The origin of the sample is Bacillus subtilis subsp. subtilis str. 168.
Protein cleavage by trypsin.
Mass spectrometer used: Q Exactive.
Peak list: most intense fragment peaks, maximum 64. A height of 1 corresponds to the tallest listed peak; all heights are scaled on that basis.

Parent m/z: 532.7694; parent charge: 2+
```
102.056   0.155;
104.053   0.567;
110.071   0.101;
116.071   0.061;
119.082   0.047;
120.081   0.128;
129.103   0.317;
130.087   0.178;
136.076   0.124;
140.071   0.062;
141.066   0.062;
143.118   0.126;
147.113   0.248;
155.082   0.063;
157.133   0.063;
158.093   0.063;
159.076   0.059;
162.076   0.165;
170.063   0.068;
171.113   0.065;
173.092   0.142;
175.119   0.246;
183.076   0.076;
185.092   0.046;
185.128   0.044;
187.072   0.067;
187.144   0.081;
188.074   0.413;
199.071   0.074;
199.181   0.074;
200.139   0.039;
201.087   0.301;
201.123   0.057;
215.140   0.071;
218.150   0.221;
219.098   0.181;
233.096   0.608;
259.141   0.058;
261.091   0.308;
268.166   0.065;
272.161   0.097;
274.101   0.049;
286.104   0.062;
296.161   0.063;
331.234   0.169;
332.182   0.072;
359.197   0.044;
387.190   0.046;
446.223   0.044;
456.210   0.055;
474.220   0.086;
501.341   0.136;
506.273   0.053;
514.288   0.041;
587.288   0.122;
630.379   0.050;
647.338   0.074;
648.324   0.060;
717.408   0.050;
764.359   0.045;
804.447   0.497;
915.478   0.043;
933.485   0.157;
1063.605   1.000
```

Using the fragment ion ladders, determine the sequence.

Precursor m/z = 532.7694, charge = 2+, neutral mass = 1063.524 Da.

Reading the y ions from the C-terminus, with water plus a proton (19.018) as the start:
y1 147.113: +128.095 = K
y2 218.150: +71.037 = A
y3 331.234: +113.084 = L/I
y5 501.341: +170.107 = a gap consistent with A + V, or G + L/I
y6 630.379: +129.038 = E
y7 717.408: +87.029 = S
y8 804.447: +87.039 = S
y9 933.485: +129.038 = E
From the final y ion to the full peptide (MH+): 131.05 = M

Putting the steps together: MESSE{170.107}LAK. This is not a full sequence. L = Leu or Ile.

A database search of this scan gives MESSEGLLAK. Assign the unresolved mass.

170.107 = GL (calculated 170.106)
The whole peptide comes to 1063.522 Da, against 1063.524 measured.

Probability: 99%
Assignments: immonium E = 102.056 | immonium M = 104.053 | y1-H2O = 129.103 | y1-NH3 = 130.087 | y1 = 147.113 | y2-H2O = 200.139 | y2-NH3 = 201.123 | y2 = 218.150 | a2 = 233.096 | b2 = 261.091 | internal SEG = 274.101 | y3 = 331.234 | internal SEGL = 387.190 | y5 = 501.341 | y6 = 630.379 | y7 = 717.408 | y8 = 804.447 | y9-H2O = 915.478 | y9 = 933.485